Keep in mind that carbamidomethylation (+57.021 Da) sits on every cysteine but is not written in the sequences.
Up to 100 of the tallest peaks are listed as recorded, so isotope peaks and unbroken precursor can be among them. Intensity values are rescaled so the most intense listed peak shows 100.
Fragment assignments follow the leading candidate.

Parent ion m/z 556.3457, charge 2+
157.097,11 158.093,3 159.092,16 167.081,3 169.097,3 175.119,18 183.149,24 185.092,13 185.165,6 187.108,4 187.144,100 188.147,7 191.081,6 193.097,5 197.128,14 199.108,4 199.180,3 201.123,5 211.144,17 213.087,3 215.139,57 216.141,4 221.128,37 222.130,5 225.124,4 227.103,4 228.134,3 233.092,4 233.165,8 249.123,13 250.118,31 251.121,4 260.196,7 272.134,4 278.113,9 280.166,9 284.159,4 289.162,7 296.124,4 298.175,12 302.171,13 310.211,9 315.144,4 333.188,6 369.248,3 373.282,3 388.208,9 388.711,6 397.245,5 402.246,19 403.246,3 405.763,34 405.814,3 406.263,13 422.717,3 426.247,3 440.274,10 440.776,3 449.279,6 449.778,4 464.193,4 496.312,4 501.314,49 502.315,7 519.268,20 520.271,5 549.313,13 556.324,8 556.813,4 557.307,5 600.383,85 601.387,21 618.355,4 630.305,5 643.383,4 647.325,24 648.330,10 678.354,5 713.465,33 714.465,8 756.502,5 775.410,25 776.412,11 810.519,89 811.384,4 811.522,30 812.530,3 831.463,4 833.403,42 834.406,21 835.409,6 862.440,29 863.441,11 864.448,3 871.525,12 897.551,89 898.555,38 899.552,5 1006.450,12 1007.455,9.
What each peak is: 157.097 = int. SP-CO, 158.093 = y1-NH3, 167.081 = int. SP-H2O, 175.119 = y1, 183.149 = int. PI-CO, 185.092 = int. SP, 187.144 = a2, 188.147 = a2 isotope, 197.128 = b2-H2O, 201.123 = int. LS, 211.144 = int. PI, 215.139 = b2, 216.141 = b2 isotope, 228.134 = int. IN, 272.134 = y2-NH3, 280.166 = int. LSP-H2O, 284.159 = b3-H2O, 289.162 = y2, 298.175 = int. LSP, 302.171 = b3, 310.211 = int. PIV, 397.245 = int. SPIV, 402.246 = y3, 403.246 = y3 isotope, 405.763 = y7++, 406.263 = y7++ isotope, 440.274 = y8-H2O++, 440.776 = y8-H2O++ isotope, 449.279 = y8++, 449.778 = y8++ isotope, 501.314 = y4, 502.315 = y4 isotope, 600.383 = y5, 601.387 = y5 isotope, 713.465 = y6, 714.465 = y6 isotope, 810.519 = y7, 811.522 = y7 isotope, 812.530 = y7 2nd isotope, 897.551 = y8, 898.555 = y8 isotope, 899.552 = y8 2nd isotope
Call: TLSPIVVINR
Confidence in the match: 0.99
Other candidates: none in contention
Modifications: none
Molecular formula: C50H90N14O14
Calculated mass: 1110.6761 Da
Bonds covered: 8 of 9
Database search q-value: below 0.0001
Species: Aquifex aeolicus
Measured neutral mass: 1110.677 Da

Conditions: The sample was sourced from Aquifex aeolicus. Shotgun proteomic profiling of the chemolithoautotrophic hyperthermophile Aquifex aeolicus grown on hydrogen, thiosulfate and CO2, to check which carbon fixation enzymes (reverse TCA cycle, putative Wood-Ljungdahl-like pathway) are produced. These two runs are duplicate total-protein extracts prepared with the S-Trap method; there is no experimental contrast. Sample conditions: strain: VF5; material: cells; medium: SME mineral medium with thiosulfate under H2/CO2; time: late exponential phase; extract: total protein extract (5% SDS), S-Trap digestion. Protein cleavage by trypsin. How were the spectra acquired? On Q Exactive, using HCD.